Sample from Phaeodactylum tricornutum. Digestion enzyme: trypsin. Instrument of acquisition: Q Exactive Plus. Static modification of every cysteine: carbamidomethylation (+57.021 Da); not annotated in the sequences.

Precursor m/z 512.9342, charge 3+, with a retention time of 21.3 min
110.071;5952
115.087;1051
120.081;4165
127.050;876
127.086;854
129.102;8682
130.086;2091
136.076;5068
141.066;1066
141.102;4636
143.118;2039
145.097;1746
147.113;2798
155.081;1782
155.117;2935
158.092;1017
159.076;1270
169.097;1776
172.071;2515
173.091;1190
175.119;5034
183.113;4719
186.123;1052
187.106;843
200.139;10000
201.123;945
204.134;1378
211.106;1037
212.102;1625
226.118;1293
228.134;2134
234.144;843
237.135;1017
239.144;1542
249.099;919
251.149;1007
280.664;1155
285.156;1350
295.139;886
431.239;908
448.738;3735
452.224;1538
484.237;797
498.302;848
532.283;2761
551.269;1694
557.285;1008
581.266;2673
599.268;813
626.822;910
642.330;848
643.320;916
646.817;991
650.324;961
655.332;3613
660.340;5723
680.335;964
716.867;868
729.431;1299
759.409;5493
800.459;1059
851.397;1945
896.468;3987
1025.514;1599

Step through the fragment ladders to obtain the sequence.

Neutral precursor mass: 1535.781 Da, from m/z 512.9342 at charge 3+.

Starting from water plus a proton (19.018), the y series reads from the C-terminus:
y1 175.119: +156.101 = R
y3 431.239: +256.120 = a gap consistent with Q + Q
y4 532.283: +101.044 = T
y5 660.340: +128.057 = Q
y6 759.409: +99.069 = V
y7 896.468: +137.059 = H
y8 1025.514: +129.046 = E
Mass difference, last y ion to MH+: 511.27 = a gap, left open

b series, reading in from the N-terminus, initial value a proton (1.007):
b2 228.134: +227.127 = tentatively A + R, or L/I + N, or Q + V, order unknown
b3 285.156: +57.022 = G

Given the precursor mass, the b ion at 285.156 and the y ion at 1025.514 break bonds that are 227.13 apart: tentatively A + R, or L/I + N, or Q + V, order unknown

Together the steps give [gap 227.127]G[gap 227.13]EHVQT[gap 256.120]R, with each open stretch written as its mass.

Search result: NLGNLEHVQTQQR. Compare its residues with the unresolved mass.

- NL: calculated 227.127, observed 227.127
- NL: calculated 227.127, observed 227.13
- QQ: calculated 256.117, observed 256.120
Peptide mass: 1535.780 Da (calculated).

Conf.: 99%
Interpreted peaks:
110.071  imm(H)
158.092  y(1)-17
172.071  internal GN
175.119  y(1)
200.139  a(2)
211.106  b(2)-17
228.134  b(2)
237.135  internal HV
285.156  b(3)
431.239  y(3)
448.738  y(7)^2
532.283  y(4)
626.822  y(10)^2
642.330  y(5)-18
643.320  y(5)-17
646.817  y(11)-17^2
655.332  y(11)^2
660.340  y(5)
759.409  y(6)
896.468  y(7)
1025.514  y(8)